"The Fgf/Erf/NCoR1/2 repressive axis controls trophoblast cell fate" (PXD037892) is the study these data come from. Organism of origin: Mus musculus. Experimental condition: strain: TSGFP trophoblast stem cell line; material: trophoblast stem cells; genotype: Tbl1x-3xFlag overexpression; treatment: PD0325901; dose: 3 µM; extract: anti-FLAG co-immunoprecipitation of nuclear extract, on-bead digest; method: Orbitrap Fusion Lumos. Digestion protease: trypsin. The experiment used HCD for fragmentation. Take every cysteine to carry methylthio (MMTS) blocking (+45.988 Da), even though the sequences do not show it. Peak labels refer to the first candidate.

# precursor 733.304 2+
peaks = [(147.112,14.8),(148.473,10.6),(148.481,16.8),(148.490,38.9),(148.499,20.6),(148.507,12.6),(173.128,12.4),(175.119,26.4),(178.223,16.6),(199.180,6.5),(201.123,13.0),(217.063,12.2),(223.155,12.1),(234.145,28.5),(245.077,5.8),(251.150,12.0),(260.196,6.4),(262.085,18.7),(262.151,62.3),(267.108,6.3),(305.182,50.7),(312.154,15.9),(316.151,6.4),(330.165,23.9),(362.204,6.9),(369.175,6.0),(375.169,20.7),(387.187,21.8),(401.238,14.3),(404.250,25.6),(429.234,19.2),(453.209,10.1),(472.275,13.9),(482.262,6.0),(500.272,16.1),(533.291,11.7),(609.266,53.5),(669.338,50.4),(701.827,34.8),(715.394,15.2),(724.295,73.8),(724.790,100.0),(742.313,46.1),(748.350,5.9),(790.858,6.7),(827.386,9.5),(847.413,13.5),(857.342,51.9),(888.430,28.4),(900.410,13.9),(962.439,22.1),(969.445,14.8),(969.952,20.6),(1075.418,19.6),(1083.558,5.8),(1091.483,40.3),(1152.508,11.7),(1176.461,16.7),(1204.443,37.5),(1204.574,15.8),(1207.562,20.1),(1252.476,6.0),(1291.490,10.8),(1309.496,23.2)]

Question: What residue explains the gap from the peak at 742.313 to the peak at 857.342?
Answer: A gap of 115.029 fits aspartate (D), residue mass 115.027.

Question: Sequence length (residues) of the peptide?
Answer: The peptide is 12 residues long.

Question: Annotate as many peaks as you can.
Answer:
175.119 → y1+
262.151 → y2+
609.266 → y5+
724.295 → y6+
1252.476 → y10+
1309.496 → y11+
742.313 → b6+
857.342 → b7+
1075.418 → b9+
1291.490 → b11+
724.790 → prec-NH3++

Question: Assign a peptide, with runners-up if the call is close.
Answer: RGYSYDDSMESR [0.99]

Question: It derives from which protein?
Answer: Pre-mRNA-splicing factor CWC22 homolog (Cwc22, Q8C5N3), residues 57 to 68 (other genes whose proteins hold it: 3).

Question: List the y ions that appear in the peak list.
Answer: y1, y2, y5, y6, y10 and y11.

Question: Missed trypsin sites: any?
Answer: Yes; the enzyme missed 1, after R1.